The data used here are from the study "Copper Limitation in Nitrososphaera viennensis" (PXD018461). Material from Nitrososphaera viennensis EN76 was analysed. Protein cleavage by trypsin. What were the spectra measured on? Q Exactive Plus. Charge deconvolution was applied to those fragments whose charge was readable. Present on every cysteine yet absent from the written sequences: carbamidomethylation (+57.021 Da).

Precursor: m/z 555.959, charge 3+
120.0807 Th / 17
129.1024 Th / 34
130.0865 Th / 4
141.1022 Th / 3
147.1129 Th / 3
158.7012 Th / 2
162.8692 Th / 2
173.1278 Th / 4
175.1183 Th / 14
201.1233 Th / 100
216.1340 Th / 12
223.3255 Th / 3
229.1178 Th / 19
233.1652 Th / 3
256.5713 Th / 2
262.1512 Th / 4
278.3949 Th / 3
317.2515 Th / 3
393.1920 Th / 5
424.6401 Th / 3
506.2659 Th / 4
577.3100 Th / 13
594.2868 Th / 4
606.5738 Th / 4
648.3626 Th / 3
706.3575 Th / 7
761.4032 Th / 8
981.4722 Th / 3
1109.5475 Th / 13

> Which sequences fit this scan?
{"DIISKQQFEALMSR": "99%"}

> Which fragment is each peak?
120.0807 [Imm-F] | 175.1183 [y1+] | 201.1233 [a2+] | 216.1340 [internal-SK] | 229.1178 [b2+] | 262.1512 [y2+] | 393.1920 [y3+] | 506.2659 [y4+] | 577.3100 [y5+] | 706.3575 [y6+] | 981.4722 [y8+] | 1109.5475 [y9+]

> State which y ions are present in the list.
y1, y2, y3, y4, y5, y6, y8 and y9.